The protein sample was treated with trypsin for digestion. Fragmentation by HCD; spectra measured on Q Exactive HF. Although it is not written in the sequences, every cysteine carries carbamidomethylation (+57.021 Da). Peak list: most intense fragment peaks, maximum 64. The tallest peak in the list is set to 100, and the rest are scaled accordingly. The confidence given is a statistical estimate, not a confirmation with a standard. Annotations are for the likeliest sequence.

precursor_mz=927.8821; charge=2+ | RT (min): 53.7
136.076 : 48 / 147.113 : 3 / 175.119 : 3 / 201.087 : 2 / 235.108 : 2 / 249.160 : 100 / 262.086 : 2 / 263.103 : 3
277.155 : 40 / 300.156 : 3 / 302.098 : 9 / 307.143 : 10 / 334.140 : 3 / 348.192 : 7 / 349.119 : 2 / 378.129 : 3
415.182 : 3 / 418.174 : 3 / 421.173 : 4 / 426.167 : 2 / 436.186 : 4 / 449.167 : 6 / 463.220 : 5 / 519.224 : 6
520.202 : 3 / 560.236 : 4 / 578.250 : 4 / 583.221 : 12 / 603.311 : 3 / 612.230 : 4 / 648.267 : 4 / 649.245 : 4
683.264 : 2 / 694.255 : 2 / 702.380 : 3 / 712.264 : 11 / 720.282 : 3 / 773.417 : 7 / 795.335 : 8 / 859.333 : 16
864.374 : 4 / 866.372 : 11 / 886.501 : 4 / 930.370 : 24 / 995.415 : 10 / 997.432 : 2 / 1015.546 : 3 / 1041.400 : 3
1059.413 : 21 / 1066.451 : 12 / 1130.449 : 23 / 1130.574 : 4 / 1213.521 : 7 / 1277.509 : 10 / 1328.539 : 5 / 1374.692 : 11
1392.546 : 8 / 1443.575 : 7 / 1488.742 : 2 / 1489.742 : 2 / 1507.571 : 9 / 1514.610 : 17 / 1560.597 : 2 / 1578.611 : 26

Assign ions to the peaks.
147.113 [y1], 307.143 [y2], 436.186 [y3], 583.221 [y4], 712.264 [y5], 859.333 [y6], 930.370 [y7], 1059.413 [y8], 1130.449 [y9], 1277.509 [y10], 1392.546 [y11], 1507.571 [y12], 1578.611 [y13], 277.155 [b2], 348.192 [b3], 463.220 [b4], 578.250 [b5], 418.174 [y3-H2O], 519.224 [y4-CH4SO], 648.267 [y5-CH4SO], 694.255 [y5-H2O], 795.335 [y6-CH4SO], 866.372 [y7-CH4SO], 995.415 [y8-CH4SO], 1041.400 [y8-H2O], 1066.451 [y9-CH4SO], 1213.521 [y10-CH4SO], 1328.539 [y11-CH4SO], 1443.575 [y12-CH4SO], 1514.610 [y13-CH4SO], 1560.597 [y13-H2O], 560.236 [b5-H2O], 249.160 [a2], 201.087 [int(AE)], 235.108 [int(DF-CO)], 263.103 [int(DF)], 300.156 [int(IAD)], 302.098 [int(ADD)], 334.140 [int(DFA)], 378.129 [int(DDF)], 415.182 [int(IADD)], 449.167 [int(ADDF)], 136.076 [immonium Y]

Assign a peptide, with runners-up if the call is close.
YIADDFAEAFEM(ox)ECK 0.99
Probably co-isolated: M(ox)SMNPFDEIAVEEAVR, charge 2, m/z 927.42; its peaks: 175.119 [y1], 603.311 [y5], 702.380 [y6], 773.417 [y7], 886.501 [y8], 1015.546 [y9], 1130.574 [y10], 1374.692 [y12], 1488.742 [y13]